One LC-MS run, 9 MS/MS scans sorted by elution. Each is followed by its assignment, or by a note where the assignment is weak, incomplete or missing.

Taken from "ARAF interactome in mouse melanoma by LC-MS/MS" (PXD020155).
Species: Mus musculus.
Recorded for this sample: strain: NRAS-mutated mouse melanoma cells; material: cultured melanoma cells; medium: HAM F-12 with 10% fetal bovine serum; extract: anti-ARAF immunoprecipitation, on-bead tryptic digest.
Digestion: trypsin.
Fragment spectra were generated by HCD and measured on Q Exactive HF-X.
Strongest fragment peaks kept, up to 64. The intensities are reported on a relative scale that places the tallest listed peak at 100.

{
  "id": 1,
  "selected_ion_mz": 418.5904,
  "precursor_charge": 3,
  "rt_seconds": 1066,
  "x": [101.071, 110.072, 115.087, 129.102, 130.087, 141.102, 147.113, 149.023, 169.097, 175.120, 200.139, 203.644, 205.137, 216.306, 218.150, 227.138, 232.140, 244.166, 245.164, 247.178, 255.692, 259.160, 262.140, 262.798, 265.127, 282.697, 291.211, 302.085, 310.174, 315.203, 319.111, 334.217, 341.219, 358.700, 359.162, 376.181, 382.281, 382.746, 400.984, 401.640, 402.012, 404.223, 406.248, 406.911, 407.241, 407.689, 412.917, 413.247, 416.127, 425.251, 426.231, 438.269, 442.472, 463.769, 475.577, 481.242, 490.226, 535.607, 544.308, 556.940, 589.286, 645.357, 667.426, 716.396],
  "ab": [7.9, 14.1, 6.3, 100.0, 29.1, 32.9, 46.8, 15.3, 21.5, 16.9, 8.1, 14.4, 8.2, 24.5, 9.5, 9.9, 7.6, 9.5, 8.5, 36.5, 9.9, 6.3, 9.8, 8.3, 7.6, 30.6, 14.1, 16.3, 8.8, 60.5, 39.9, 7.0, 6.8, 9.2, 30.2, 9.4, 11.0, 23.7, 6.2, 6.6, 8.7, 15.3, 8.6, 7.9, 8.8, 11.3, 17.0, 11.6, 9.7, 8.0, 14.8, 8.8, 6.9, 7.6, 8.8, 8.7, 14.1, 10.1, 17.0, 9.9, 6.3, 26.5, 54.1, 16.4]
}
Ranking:
1) KAKPLATTQPAK | 99%
Intensity explained: 35% | From protein: Microtubule-associated protein 4 (Map4, P27546) | Position in protein: 671-682 | Order not fixed by the main ion series: K1-A2, P4-L5, T8-Q9
What each peak is:
101.071: imm. Q
129.102: y1-H2O
130.087: y1-NH3
147.113: y1
200.139: b2
218.150: y2
315.203: y3
358.700: y7²⁺
412.917: parent-NH3³⁺
425.251: y4-H2O
426.231: y4-NH3
463.769: y9²⁺
544.308: y5
645.357: y6
716.396: y7

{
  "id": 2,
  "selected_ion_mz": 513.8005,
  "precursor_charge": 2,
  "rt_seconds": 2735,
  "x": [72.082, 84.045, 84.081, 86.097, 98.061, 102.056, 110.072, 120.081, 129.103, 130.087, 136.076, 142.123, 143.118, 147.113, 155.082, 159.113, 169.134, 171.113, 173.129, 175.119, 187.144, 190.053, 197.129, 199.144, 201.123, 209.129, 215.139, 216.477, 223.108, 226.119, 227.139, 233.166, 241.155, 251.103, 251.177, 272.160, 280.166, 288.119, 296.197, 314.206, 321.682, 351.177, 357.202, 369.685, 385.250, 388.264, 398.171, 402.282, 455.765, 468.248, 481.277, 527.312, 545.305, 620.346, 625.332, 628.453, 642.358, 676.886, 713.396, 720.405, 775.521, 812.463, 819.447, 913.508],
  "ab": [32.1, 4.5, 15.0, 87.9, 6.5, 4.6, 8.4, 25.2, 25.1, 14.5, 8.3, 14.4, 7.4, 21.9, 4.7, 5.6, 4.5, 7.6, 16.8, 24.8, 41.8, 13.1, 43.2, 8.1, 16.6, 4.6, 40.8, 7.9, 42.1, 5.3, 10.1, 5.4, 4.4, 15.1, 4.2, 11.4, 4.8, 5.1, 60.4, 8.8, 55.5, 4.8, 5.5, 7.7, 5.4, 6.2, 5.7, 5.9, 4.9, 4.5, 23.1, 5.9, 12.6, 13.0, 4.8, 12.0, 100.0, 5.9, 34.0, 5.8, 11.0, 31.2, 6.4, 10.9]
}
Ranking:
1) ITVAPGALER | 99%
Intensity explained: 63% | From protein: Host cell factor 1 (Hcfc1, Q61191) | Position in protein: 1147-1156 | Order not fixed by the main ion series: G6-E9
What each peak is:
72.082: imm. V
84.045: imm. E-H2O
86.097: imm. L/I
102.056: imm. E
143.118: internal VA-CO
155.082: internal PG
171.113: internal VA
173.129: internal TV-CO
175.119: y1
187.144: a2
197.129: b2-H2O
201.123: internal TV
215.139: b2
226.119: internal APG
272.160: internal TVA
296.197: b3-H2O
314.206: b3
321.682: y6²⁺
357.202: y7²⁺
468.248: internal PGALE
545.305: y5
625.332: y6-NH3
642.358: y6
713.396: y7
812.463: y8
913.508: y9

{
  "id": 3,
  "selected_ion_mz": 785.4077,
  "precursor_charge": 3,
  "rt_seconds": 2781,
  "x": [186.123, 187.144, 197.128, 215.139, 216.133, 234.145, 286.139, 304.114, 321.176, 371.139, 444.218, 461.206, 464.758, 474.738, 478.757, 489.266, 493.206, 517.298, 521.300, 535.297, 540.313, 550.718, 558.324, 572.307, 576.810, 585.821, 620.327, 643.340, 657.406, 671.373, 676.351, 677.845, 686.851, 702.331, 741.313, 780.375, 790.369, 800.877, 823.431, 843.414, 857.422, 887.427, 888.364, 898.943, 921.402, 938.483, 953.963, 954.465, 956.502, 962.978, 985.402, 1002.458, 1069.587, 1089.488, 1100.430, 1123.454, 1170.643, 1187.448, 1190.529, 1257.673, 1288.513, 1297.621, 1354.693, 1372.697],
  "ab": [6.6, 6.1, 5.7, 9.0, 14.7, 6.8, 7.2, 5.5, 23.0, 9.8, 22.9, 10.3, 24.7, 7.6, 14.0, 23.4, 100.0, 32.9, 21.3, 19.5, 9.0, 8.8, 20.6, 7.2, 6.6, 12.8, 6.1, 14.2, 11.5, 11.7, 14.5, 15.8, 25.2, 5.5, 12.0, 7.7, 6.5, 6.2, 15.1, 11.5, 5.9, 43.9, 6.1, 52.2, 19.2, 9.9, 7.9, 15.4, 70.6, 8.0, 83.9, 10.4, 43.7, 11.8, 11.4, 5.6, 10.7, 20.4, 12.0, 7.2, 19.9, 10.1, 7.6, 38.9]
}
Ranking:
1) LTSKQPVGFVSFDSRSEAEAAK | 90%
Intensity explained: 16% | From protein: RNA-binding protein with multiple splicing (Rbpms, Q9WVB0) | Position in protein: 57-78 | Order not fixed by the main ion series: L1-T2, S3-K4, P6-V7, G8-V10, S11-D13, S14-E17, A18-K22
What each peak is:
187.144: a2
197.128: b2-H2O
215.139: b2
474.738: y9²⁺
489.266: y5
540.313: b5-H2O
558.324: b5
800.877: y15²⁺
898.943: y17²⁺
953.963: y18-H2O²⁺
954.465: y18-NH3²⁺
962.978: y18²⁺
1297.621: y12

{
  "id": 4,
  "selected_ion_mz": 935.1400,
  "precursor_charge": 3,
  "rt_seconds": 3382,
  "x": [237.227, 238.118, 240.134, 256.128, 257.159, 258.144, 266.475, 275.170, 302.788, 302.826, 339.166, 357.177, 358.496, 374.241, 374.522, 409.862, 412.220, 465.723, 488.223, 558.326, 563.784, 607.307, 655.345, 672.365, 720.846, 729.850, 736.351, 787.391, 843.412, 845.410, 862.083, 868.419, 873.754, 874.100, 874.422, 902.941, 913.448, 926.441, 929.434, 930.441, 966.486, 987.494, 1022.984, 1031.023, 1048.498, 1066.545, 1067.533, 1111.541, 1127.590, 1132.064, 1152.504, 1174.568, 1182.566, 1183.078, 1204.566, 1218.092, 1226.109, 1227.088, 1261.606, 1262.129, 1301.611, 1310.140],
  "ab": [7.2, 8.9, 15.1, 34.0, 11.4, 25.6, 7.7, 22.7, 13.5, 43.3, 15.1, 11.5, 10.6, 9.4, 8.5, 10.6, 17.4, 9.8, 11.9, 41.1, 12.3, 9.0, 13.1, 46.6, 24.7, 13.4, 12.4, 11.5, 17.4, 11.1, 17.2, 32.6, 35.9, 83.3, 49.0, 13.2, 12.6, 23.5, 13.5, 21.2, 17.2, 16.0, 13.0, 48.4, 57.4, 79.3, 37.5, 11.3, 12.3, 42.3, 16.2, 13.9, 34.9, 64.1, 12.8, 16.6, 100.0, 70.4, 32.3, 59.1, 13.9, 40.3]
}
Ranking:
1) LAPASTMASQRPVSSTGINFDNPSVQK | 99%
Intensity explained: 50% | From protein: Nuclear receptor coactivator 5 (Ncoa5, Q91W39) | Position in protein: 516-542 | Order not fixed by the main ion series: L1-A2, M7-A8, Q10-R11, P12-I18, N19-F20, P23-S24, Q26-K27
What each peak is:
238.118: internal PAS-H2O
240.134: internal APA
256.128: internal PAS
257.159: y2-H2O
258.144: y2-NH3
275.170: y2
357.177: internal PAST
374.241: y3
412.220: internal PSVQ
558.326: y5
655.345: y6-NH3
672.365: y6
787.391: y7
845.410: y16²⁺
987.494: y18²⁺
1031.023: y19²⁺
1048.498: y9
1066.545: b21²⁺
1132.064: y21²⁺
1182.566: y22²⁺
1183.078: y22²⁺ iso1
1226.109: y23²⁺
1261.606: y24²⁺
1301.611: y25-NH3²⁺
1310.140: y25²⁺

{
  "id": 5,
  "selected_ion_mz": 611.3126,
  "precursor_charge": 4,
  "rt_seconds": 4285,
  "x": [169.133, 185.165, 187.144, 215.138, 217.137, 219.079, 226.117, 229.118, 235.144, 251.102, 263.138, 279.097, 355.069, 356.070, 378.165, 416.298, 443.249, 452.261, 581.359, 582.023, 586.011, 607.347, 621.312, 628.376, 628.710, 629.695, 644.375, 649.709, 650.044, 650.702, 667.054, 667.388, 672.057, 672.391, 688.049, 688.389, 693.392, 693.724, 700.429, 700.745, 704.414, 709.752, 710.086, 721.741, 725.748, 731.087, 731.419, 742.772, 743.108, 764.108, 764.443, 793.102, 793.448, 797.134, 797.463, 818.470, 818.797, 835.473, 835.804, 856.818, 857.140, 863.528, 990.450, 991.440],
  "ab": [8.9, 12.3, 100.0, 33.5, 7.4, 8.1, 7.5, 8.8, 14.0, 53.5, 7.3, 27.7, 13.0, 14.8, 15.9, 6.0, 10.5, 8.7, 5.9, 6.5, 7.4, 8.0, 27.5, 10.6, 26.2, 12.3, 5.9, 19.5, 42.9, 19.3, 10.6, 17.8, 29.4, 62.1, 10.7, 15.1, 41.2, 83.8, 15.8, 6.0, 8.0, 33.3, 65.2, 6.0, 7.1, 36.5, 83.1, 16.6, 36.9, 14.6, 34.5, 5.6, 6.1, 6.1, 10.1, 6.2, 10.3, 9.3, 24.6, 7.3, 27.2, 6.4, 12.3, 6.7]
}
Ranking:
1) LTDFLSFYTLPSTVMHHPAHK | 60%
What each peak is:
187.144: a2
215.138: b2
452.261: y4
621.312: y11²⁺

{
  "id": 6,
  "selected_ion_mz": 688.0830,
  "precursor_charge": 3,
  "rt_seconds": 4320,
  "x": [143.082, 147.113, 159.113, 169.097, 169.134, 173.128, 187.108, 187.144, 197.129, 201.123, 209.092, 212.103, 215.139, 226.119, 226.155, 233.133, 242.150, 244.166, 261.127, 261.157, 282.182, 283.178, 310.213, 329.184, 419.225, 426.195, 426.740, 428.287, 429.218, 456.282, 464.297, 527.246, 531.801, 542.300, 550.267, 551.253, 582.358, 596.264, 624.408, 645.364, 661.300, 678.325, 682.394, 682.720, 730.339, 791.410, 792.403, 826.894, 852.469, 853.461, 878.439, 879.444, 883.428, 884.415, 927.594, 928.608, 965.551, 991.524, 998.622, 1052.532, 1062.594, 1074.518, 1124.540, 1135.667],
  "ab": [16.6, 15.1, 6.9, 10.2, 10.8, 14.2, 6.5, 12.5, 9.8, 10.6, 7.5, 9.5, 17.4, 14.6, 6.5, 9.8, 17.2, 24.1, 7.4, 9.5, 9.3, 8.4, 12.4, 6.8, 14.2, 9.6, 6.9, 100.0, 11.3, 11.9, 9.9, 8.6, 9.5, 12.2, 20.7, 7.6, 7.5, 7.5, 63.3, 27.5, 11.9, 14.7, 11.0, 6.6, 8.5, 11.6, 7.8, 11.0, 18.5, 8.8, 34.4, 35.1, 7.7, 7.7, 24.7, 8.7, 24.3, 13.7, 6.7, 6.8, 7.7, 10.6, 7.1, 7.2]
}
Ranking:
1) SVAAARGPAALVAPASVITIVK | 90%
Intensity explained: 16% | From protein: Transcription factor MafF (Maff, O54791) | Position in protein: 120-141 | Order not fixed by the main ion series: S1-V2, A5-A10, P14-V21
What each peak is:
147.113: y1
159.113: a2
169.097: b2-H2O
187.108: b2
329.184: b4
426.740: b10²⁺
464.297: y9²⁺
852.469: b10
927.594: y9
965.551: b11
998.622: y10
1135.667: b13
Looks chimeric with: LTLQPVDNSTISLQMGTNK (3+, m/z 687.36): b2 215.139, y2 261.157, y4 419.225, b4 456.282, y5 550.267, y6 678.325, y7 791.410, y8 878.439, y9 991.524

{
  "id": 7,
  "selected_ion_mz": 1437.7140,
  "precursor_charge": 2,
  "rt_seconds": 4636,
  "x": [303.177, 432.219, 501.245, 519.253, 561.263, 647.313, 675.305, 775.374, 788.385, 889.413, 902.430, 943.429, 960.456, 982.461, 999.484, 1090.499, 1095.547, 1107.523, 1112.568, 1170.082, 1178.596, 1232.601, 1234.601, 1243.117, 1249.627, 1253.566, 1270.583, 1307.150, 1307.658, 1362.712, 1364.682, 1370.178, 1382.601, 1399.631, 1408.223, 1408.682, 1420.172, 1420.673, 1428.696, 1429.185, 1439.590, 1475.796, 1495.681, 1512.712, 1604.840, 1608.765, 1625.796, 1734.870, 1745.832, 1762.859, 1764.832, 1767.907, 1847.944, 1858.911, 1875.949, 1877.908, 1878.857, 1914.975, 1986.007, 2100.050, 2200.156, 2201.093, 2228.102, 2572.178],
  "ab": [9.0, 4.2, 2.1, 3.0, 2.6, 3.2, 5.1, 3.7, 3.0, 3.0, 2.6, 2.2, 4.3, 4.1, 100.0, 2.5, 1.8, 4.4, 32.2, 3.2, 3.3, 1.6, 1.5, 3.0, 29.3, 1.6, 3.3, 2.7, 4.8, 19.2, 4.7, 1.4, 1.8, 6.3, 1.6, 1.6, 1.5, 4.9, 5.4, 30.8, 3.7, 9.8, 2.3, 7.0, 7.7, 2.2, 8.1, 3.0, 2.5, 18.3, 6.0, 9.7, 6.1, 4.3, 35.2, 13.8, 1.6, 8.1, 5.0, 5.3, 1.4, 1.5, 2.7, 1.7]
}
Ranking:
1) FNKEQQNAFYEILHLPNLNEEQR | 98%
Intensity explained: 91% | From protein: Immunoglobulin G-binding protein A (spa, P38507) | Position in protein: 216-238 | Order not fixed by the main ion series: F1-N2, Q22-R23
What each peak is:
303.177: y2
432.219: y3
501.245: b4-H2O
519.253: b4
561.263: y4
647.313: b5
675.305: y5
775.374: b6
788.385: y6
889.413: b7
902.430: y7
943.429: b8-NH3
960.456: b8
982.461: y8-NH3
999.484: y8
1090.499: b9-NH3
1095.547: y9-NH3
1107.523: b9
1112.568: y9
1170.082: y19-NH3²⁺
1178.596: y19²⁺
1232.601: y10-NH3
1234.601: y20-NH3²⁺
1243.117: y20²⁺
1249.627: y10
1253.566: b10-NH3
1270.583: b10
1307.150: y21²⁺
1307.658: y21²⁺ iso1
1362.712: y11
1382.601: b11-NH3
1399.631: b11
1428.696: parent-H2O²⁺
1429.185: parent-NH3²⁺
1475.796: y12
1495.681: b12-NH3
1512.712: b12
1604.840: y13
1608.765: b13-NH3
1625.796: b13
1734.870: a14
1745.832: b14-NH3
1762.859: b14
1767.907: y14
1847.944: a15
1858.911: b15-NH3
1875.949: b15
1914.975: y15
1986.007: y16
2100.050: y17
2228.102: y18

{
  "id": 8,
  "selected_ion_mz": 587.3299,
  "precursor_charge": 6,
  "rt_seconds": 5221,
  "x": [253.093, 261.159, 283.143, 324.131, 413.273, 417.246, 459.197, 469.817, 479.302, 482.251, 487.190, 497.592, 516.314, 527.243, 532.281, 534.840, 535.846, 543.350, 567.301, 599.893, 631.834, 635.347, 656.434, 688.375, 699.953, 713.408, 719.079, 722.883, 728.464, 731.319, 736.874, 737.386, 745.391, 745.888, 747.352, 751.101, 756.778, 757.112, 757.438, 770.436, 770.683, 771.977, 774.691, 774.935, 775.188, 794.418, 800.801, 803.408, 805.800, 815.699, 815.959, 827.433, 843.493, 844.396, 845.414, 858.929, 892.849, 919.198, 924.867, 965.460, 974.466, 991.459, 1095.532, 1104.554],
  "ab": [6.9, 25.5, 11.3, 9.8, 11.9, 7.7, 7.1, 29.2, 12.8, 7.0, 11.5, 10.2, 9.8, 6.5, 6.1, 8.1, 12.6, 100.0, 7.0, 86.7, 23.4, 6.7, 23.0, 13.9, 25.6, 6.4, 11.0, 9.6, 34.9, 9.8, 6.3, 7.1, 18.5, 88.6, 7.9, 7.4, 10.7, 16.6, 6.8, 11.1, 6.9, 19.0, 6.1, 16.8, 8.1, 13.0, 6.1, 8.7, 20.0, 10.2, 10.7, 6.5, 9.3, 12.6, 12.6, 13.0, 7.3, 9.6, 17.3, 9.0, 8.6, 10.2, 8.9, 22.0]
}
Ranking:
1) LFYADHPFIFLVRDNQSGSLLFIGRLVRPK | 99%
Intensity explained: 54% | From protein: Serpin H1 (Serpinh1, P19324) | Position in protein: 380-409 | Order not fixed by the main ion series: L1-F2, Y3-H6, V12-Q16, G24-K30
What each peak is:
253.093: internal DH
261.159: b2
324.131: internal ADH
413.273: y7²⁺
469.817: y8²⁺
487.190: internal YADH
534.840: y9-NH3²⁺
543.350: y9²⁺
599.893: y10²⁺
656.434: y11²⁺
699.953: y12²⁺
719.079: y19³⁺
728.464: y13²⁺
747.352: b6
756.778: y20³⁺
757.112: y20³⁺ iso1
771.977: y14²⁺
805.800: y21³⁺
843.493: y22³⁺
844.396: b7
924.867: y24³⁺
991.459: b8
1095.532: b19-H2O²⁺
1104.554: b9

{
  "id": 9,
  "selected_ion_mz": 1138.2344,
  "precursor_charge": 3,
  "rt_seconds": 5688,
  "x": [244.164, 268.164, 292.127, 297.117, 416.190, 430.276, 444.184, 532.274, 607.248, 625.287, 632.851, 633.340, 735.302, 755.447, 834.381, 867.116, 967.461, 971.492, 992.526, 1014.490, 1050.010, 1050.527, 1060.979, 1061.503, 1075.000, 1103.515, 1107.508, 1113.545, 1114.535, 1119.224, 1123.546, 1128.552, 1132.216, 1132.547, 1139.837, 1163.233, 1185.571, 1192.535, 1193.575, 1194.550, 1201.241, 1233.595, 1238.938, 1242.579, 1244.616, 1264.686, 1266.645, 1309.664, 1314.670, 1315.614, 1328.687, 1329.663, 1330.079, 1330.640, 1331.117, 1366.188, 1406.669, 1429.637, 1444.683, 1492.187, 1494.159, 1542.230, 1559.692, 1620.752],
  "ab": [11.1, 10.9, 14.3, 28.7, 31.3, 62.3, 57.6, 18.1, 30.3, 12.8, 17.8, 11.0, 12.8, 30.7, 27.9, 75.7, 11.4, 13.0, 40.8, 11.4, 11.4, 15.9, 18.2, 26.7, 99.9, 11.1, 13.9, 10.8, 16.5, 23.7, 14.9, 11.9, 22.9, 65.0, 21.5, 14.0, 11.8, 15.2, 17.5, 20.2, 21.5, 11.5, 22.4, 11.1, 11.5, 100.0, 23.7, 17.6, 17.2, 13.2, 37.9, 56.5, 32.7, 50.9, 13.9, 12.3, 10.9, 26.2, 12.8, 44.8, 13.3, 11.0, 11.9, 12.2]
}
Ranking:
1) YSSTFLDSAWRDLFSRSEPPVSEPLDVVGR | 60%
What each peak is:
430.276: y4
632.851: y12²⁺
755.447: y7
992.526: y18²⁺
1075.000: b18²⁺
1132.216: parent-H2O³⁺
1132.547: parent-NH3³⁺
1264.686: y12
1429.637: b12